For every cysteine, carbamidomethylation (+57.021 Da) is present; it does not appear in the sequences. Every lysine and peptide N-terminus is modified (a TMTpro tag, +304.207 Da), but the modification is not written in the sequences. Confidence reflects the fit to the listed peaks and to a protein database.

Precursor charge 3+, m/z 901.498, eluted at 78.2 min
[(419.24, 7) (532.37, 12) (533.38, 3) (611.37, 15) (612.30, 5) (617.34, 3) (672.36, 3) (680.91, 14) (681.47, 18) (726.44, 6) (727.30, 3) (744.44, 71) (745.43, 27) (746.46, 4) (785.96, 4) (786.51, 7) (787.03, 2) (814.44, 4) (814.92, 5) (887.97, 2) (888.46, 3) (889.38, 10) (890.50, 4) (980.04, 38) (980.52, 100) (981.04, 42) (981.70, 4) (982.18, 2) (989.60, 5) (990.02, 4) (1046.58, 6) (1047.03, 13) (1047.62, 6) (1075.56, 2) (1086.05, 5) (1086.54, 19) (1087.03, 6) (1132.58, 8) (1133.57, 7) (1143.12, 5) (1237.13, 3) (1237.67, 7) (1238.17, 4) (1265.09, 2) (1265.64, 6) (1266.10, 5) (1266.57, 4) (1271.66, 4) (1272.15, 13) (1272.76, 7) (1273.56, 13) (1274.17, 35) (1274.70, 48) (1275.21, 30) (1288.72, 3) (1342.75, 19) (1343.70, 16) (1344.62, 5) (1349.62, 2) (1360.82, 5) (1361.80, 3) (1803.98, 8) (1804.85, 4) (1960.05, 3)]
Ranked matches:
#1 NLPDPSKPLGWYDCK (secure)
Molecular formula: C105[13C]21H195N23[15N]6O33S; Calculated mass: 2701.4719 Da; Share of listed intensity explained: 49%; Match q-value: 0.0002; Protein: Cytochrome (KY5_7053c, A0A291QK38); Position in protein: 579-593; Protein's organism: Streptomyces formicae
Peak assignments:
mz,ion
611.37,y2
889.38,y4
1075.56,y5
1132.58,y6
1342.75,y8
888.46,y9++
980.52,y11++
1086.54,y13++
1143.12,y14++
419.24,b1
532.37,b2
744.44,b4
1360.82,b7
680.91,b7++
785.96,b9++
814.44,b10++
1047.03,b13++
533.38,b2 isotope
745.43,b4 isotope
890.50,y4 isotope
1343.70,y8 isotope
1361.80,b7 isotope

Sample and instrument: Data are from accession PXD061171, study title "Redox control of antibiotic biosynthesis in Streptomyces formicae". Species of origin: Streptomyces formicae. Conditions of this sample: material: whole-cell biomass; medium: SFM agar; time: 5 days growth. Proteolytic enzyme: trypsin. MS2 spectra: CID, acquired on Orbitrap Eclipse. Low-resolution MS/MS; allow 0.5 m/z on fragment masses.